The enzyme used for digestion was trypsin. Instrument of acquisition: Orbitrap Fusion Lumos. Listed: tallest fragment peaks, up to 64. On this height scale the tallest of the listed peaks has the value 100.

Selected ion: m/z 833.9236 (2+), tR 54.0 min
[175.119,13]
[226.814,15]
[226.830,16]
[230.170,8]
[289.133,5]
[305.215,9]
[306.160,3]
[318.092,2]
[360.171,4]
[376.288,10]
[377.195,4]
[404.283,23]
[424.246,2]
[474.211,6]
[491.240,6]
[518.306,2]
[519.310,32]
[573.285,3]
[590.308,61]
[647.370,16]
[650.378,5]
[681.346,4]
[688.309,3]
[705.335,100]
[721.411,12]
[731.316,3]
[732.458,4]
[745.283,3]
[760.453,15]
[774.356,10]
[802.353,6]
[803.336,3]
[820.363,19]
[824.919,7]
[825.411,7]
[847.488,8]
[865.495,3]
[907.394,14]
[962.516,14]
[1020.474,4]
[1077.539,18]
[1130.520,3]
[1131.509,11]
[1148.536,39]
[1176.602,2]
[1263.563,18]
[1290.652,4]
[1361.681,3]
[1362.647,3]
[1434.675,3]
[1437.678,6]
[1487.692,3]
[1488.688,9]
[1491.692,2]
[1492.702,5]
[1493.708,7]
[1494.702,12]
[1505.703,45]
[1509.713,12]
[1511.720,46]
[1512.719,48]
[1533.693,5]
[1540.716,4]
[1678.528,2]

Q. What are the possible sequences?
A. (+304.21)-VDQLSN(+0.98)DVNAMR
Match probability: 99%

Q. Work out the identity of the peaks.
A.
y6	705.335
y5	590.308
y10	1148.536
b2	519.310
b1	404.283
y7	820.363
y11	1263.563
b7	1077.539
b3	647.370
b4	760.453
y8	907.394
b6	962.516
y1	175.119
y10-NH3	1131.509
a1	376.288
tag ion	305.215
b5	847.488
precursor-H2O^2	824.919
precursor-NH3^2	825.411
y4	491.240
y4-NH3	474.211
y7-H2O	802.353
y2-NH3	289.133
y9	1020.474
y3-NH3	360.171
b9	1290.652
a4	732.458
y3	377.195
y7-NH3	803.336
y10-H2O	1130.520
y6-NH3	688.309
b10	1361.681
y2	306.160
y5-NH3	573.285
SN(+0.98)D internal	318.092
b8	1176.602

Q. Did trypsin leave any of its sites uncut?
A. It has none.

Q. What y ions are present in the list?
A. y1, y2, y3, y4, y5, y6, y7, y8, y9, y10 and y11.

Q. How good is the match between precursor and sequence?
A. The mass error is +0.6 ppm, as the calculated m/z is 833.9231.